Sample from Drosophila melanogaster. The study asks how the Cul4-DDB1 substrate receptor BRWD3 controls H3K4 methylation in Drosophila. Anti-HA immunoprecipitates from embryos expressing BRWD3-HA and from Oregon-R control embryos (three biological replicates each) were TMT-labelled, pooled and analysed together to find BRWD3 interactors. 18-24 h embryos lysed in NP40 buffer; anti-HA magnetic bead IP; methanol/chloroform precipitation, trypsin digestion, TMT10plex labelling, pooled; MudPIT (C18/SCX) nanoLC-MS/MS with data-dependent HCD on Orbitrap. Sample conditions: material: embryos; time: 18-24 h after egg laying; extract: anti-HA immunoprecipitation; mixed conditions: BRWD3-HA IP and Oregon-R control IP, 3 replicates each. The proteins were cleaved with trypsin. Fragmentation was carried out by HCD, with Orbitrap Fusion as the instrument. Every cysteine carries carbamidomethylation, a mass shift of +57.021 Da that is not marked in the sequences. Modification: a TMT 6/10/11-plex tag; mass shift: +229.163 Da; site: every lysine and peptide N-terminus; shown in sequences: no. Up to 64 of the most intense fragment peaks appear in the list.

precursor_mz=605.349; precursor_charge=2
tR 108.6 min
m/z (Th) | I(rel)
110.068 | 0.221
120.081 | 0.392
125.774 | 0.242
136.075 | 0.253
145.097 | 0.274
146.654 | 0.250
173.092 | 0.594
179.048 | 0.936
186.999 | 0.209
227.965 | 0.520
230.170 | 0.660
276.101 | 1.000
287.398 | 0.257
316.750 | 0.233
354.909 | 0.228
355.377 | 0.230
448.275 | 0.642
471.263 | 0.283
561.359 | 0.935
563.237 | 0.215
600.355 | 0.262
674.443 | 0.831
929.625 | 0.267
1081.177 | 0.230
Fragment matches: y1 +C (179.048), y2 +P (276.101), b2 +AF (448.275), b3 +I (561.359), b4 +L (674.443), imm. F (120.081), tag ion (230.170)
Likeliest peptide: AFILLFPC
Est. probability: 98%
Other contenders: none found
Theoretical neutral mass: 1208.6830 Da; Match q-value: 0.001; Source protein: Ubiquitin carboxyl-terminal hydrolase (Uch, P35122); Location: 49-56; Taxon: Drosophila melanogaster; Measured neutral mass: 1208.683 Da; Order taken from the database: A1-F2, L5-F6